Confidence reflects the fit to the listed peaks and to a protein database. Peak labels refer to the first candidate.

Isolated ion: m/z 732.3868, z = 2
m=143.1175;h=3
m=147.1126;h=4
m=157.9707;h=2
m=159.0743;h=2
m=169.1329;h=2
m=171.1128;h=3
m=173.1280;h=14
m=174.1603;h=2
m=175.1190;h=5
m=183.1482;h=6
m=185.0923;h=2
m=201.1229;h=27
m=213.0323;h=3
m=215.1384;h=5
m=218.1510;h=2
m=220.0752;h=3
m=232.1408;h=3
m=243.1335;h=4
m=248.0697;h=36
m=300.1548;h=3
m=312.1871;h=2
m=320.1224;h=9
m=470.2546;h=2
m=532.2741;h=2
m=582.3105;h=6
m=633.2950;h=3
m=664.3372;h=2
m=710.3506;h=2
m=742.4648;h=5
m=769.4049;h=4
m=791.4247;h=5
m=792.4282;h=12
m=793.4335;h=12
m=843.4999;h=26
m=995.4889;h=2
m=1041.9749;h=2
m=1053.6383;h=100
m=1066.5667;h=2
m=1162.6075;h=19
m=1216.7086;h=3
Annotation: 175.1190 -> y1 +R; 232.1408 -> y2 +G; 742.4648 -> y7; 843.4999 -> y8 +T; 1053.6383 -> y10 +PI; 1216.7086 -> y11 +Y; 248.0697 -> b2 +SC[Carbamidomethyl]; 220.0752 -> a2; 143.1175 -> int. IG-CO; 171.1128 -> int. IG; 215.1384 -> int. IT
Call: SC[Carbamidomethyl]YPITGNLLIGR
Confidence: 99%
Could also be: none
Calculated monoisotopic mass: 1462.7602 Da | Bond coverage: 6 of 12 | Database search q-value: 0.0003 | From protein: Laminin subunit beta-1 (lam-1, O44565) | Location: 36-48 | Taxon: Caenorhabditis elegans | Precursor neutral mass: 1462.759 Da

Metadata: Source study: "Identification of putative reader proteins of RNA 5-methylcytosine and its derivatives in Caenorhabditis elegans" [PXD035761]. Sample species: Caenorhabditis elegans. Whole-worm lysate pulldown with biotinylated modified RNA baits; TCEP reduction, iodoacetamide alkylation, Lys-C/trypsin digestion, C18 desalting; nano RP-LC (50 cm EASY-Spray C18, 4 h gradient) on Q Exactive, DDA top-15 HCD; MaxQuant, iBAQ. Recorded for this sample: material: whole worm lysate, RNA bait pulldown; time: gravid adult; medium: NGM plates with E. coli HB101. Digestion of the proteins employed trypsin. Recorded on Q Exactive. These are deconvoluted peaks, so an ion of higher charge, the precursor included, can appear at its 1+ m/z.